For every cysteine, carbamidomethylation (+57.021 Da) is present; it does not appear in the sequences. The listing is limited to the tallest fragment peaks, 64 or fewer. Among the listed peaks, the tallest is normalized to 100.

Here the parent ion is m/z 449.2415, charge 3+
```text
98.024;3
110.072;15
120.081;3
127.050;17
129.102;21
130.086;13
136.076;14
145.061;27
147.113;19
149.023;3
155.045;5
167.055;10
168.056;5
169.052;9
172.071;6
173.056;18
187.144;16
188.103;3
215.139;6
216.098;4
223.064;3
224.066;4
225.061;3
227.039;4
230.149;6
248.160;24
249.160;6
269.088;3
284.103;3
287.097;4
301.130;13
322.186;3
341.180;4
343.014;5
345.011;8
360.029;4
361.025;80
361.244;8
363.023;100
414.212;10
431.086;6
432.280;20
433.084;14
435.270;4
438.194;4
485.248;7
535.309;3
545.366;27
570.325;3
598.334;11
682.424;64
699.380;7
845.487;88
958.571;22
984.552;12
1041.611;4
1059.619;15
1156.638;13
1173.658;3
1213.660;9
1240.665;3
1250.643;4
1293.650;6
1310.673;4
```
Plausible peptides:
* DGNTLYHLAITK [99%]
Modified residues: none; Formula: C60H96N16O19; Error: -0.8 ppm; Explained intensity: 59%; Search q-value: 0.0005; Organism: Flavobacterium johnsoniae
Annotated peaks: y7 845.487; y6 682.424; y5 545.366; a2 145.061; y2 248.160; y8 958.571; y1-H2O 129.102; y4 432.280; y1 147.113; b2 173.056; internal TL-CO 187.144; y9 1059.619; immonium H 110.072; immonium Y 136.076; y10-NH3 1156.638; y1-NH3 130.086; internal YH 301.130; internal LYH 414.212; y11-NH3 1213.660; y3 361.244; internal YHLA 485.248; y2-H2O 230.149; internal GN 172.071; internal TL 215.139; b2-H2O 155.045; internal NT 216.098; y9-H2O 1041.611; b3 287.097; internal HLAI 435.270; y10 1173.658; b3-H2O 269.088; internal NT-CO 188.103; internal HLA 322.186

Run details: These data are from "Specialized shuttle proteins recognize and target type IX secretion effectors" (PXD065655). Sample organism: Flavobacterium johnsoniae. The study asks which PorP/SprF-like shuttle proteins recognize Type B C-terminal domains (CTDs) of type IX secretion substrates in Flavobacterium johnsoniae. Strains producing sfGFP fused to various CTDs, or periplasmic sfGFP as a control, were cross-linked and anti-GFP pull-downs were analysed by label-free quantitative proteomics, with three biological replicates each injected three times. Sample details: strain: CJ1827 (streptomycin-resistant derivative of ATCC 17061); material: cell lysate; medium: Casitone Yeast Extract (CYE); extract: anti-GFP co-immunoprecipitation after DSSO cross-linking. The proteins were cleaved with trypsin. Instrument of acquisition: Q Exactive Plus. These are deconvoluted peaks, so an ion of higher charge, the precursor included, can appear at its 1+ m/z.